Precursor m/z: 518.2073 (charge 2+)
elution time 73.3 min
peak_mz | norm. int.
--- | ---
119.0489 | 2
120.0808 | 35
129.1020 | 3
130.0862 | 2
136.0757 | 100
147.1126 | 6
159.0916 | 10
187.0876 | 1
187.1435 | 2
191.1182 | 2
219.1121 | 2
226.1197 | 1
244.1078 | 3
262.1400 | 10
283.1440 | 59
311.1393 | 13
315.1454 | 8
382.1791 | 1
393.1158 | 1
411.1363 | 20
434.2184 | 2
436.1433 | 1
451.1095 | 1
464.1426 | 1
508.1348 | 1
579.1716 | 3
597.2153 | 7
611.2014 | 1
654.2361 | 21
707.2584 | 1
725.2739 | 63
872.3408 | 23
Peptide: YFAGWC[Methylthio]DK
How sure: confident, 99%
Molecular formula: C48H62N10O12S2
Explained intensity: 96%
Bonds covered: 7 of 7
Measured neutral mass: 1034.400 Da
Order taken from the database: none
Marked peaks: F immonium (120.0808), y1-18 (129.1020), y1-17 (130.0862), Y immonium (136.0757), y1 (147.1126), W immonium (159.0916), internal-FA-28 (191.1182), internal-FA (219.1121), internal-GW (244.1078), y2 (262.1400), a2 (283.1440), b2 (311.1393), internal-AGW (315.1454), b3 (382.1791), y3 (411.1363), internal-WC[Methylthio]D (451.1095), internal-AGWC[Methylthio] (464.1426), internal-GWC[Methylthio]D (508.1348), y4 (597.2153), y5 (654.2361), y6-18 (707.2584), y6 (725.2739), y7 (872.3408)

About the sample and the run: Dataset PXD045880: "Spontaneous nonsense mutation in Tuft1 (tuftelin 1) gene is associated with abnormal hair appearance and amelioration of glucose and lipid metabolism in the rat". The biological material was derived from Rattus norvegicus. Sample conditions: strain: BXH6 recombinant inbred; material: liver; genotype: Tuft1 nonsense mutant. The protease used was trypsin. Measured on Orbitrap Exploris 480 (HCD).